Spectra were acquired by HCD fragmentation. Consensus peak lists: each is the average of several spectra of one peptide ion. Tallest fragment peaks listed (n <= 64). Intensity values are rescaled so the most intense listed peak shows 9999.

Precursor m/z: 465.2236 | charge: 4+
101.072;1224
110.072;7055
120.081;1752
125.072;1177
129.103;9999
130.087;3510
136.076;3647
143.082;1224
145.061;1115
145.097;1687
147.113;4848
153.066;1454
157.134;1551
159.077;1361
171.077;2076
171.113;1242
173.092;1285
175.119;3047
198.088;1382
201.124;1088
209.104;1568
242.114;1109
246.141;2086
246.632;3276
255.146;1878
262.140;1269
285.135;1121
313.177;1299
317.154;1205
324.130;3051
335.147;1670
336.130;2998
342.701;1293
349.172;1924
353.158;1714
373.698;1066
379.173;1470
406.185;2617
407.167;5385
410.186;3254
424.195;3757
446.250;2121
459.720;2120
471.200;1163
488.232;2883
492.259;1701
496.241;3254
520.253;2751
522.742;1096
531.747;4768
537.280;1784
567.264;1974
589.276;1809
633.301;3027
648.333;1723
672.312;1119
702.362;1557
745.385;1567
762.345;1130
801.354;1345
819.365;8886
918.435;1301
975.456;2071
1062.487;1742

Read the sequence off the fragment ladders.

From precursor m/z 465.2236 and charge 4+, the neutral mass comes to 1856.865 Da.

y ladder, starting at 19.018 for water plus a proton, read from the C-terminus:
y1 147.113: +128.095 = K
y2 262.140: +115.027 = D
y3 349.172: +87.032 = S
y4 496.241: +147.069 = F
y5 633.301: +137.060 = H
y6 762.345: +129.044 = E
y7 819.365: +57.020 = G
y8 918.435: +99.070 = V
y9 975.456: +57.021 = G
y10 1062.487: +87.031 = S
MH+ - last y ion: 795.39 = residues not identified by this step

b series, read from the N-terminus, beginning at a proton (1.007):
b(n) 353.158: +352.151 = residues not identified by this step
b(n) 424.195: +71.037 = A
b(n) 537.280: +113.085 = L/I

The complement of y 1062.487 lies 259.11 from b 537.280: a gap (could be C + R, or M + Q, in either order)

The steps fix (352.151 Da)AL(259.11 Da)SGVGEHFSDK, where a mass stands for residues that they leave open. L stands for leucine or isoleucine, which have the same mass.

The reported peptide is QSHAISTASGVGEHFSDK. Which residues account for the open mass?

QSH weighs 352.150, for the gap of 352.151.
STA weighs 259.117, for the gap of 259.11.
The whole peptide comes to 1856.865 Da, against 1856.865 measured.

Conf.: 0.99
Matched peaks: 147.113 is y(1), 262.140 is y(2), 349.172 is y(3), 496.241 is y(4), 633.301 is y(5), 317.154 is y(5)++, 762.345 is y(6), 819.365 is y(7), 410.186 is y(7)++, 918.435 is y(8), 459.720 is y(8)++, 975.456 is y(9), 488.232 is y(9)++, 1062.487 is y(10), 531.747 is y(10)++, 567.264 is y(11)++, 353.158 is b(3), 424.195 is b(4), 537.280 is b(5), 129.103 is y(1)-H2O, 130.087 is y(1)-NH3, 801.354 is y(7)-H2O, 522.742 is y(10)-H2O++, 198.088 is b(2)-H2O, 335.147 is b(3)-H2O, 336.130 is b(3)-NH3, 406.185 is b(4)-H2O, 407.167 is b(4)-NH3, 101.072 is a(1), 145.061 is int SG, 145.097 is int TA-CO, 159.077 is int AS, 173.092 is int TA, 201.124 is int IS, 209.104 is int HA, 285.135 is int HF, 324.130 is int GEH, 471.200 is int GEHF, 110.072 is H immonium, 120.081 is F immonium